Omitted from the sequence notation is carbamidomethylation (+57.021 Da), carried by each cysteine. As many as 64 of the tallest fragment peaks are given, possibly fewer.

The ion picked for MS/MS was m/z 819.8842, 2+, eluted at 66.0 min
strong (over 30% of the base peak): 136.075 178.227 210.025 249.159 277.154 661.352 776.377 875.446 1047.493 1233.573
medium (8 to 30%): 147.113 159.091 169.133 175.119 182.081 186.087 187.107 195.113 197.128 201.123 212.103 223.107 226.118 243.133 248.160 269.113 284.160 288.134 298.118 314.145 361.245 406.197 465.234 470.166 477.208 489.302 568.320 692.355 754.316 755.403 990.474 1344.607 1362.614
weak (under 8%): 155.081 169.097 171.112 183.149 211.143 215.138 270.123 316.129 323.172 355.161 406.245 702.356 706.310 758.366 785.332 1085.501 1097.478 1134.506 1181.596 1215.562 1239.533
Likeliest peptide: YIEWGDVN(deam)GDGALTK (confidence 99%)
Mods: deamidation on N8; Error: -2.1 ppm; Backbone bonds with an ion: 11 of 14; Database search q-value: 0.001; Observed mass: 1637.754 Da; Order not shown by the fragments: Y1-I2, G9-D10, G11-A12
Explained peaks: 136.075 is imm Y, 147.113 is y1, 159.091 is imm W, 197.128 is internal-LT-18, 215.138 is internal-LT, 243.133 is internal-IE, 248.160 is y2, 249.159 is a2, 277.154 is b2, 288.134 is internal-EW-28, 298.118 is internal-EW-18, 316.129 is internal-EW, 361.245 is y3, 406.197 is b3, 489.302 is y5, 661.352 is y7, 758.366 is y8-18, 776.377 is y8, 875.446 is y9, 990.474 is y10, 1047.493 is y11, 1215.562 is y12-18, 1233.573 is y12, 1344.607 is y13-18, 1362.614 is y13

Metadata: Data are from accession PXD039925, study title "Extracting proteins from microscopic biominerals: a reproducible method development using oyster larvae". Origin (species): Magallana hongkongensis. Method development for extracting proteins from microscopic biominerals, using the larval shells of the Hong Kong oyster. Shell proteins were extracted and analysed by bottom-up proteomics to establish a reproducible workflow. Recorded for this sample: material: larval shell; time: larva. Protein cleavage by trypsin. Instrument: Orbitrap Fusion Lumos; fragmentation: HCD.